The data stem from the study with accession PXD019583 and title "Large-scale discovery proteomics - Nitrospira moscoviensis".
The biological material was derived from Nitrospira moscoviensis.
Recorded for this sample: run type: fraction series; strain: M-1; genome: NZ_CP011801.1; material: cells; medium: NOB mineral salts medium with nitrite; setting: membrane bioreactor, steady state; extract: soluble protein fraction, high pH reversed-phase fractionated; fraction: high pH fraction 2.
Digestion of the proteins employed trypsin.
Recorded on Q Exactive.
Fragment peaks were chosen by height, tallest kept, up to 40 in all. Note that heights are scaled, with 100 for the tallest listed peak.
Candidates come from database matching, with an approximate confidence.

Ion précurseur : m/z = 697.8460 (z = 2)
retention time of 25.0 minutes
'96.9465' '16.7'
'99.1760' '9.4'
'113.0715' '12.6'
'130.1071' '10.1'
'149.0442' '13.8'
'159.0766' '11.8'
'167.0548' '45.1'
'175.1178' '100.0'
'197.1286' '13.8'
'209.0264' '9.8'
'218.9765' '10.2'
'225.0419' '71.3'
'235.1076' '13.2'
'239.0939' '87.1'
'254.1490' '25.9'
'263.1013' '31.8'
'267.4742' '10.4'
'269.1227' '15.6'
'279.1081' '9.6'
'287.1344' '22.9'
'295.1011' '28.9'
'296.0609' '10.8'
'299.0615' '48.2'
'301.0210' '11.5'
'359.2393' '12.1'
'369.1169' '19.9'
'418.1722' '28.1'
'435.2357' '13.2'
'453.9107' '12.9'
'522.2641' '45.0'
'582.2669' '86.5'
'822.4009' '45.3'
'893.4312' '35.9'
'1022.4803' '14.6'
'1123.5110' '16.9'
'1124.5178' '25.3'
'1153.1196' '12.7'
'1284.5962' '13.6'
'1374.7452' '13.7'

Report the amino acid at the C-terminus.
Arginine (R).

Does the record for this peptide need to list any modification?
Negative.

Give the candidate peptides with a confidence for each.
GTLTEAGKDSPYR
Confidence: 99%
Alternative assignments: -

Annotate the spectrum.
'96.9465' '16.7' ?
'99.1760' '9.4' ?
'113.0715' '12.6' ?
'130.1071' '10.1' ?
'149.0442' '13.8' ?
'159.0766' '11.8' b2
'167.0548' '45.1' ?
'175.1178' '100.0' y1
'197.1286' '13.8' ?
'209.0264' '9.8' ?
'218.9765' '10.2' ?
'225.0419' '71.3' ?
'235.1076' '13.2' ?
'239.0939' '87.1' ?
'254.1490' '25.9' b3-18
'263.1013' '31.8' ?
'267.4742' '10.4' ?
'269.1227' '15.6' ?
'279.1081' '9.6' ?
'287.1344' '22.9' ?
'295.1011' '28.9' ?
'296.0609' '10.8' ?
'299.0615' '48.2' ?
'301.0210' '11.5' ?
'359.2393' '12.1' ?
'369.1169' '19.9' ?
'418.1722' '28.1' ?
'435.2357' '13.2' y3
'453.9107' '12.9' ?
'522.2641' '45.0' y4
'582.2669' '86.5' ?
'822.4009' '45.3' y7
'893.4312' '35.9' y8
'1022.4803' '14.6' y9
'1123.5110' '16.9' y10
'1124.5178' '25.3' ?
'1153.1196' '12.7' ?
'1284.5962' '13.6' ?
'1374.7452' '13.7' ?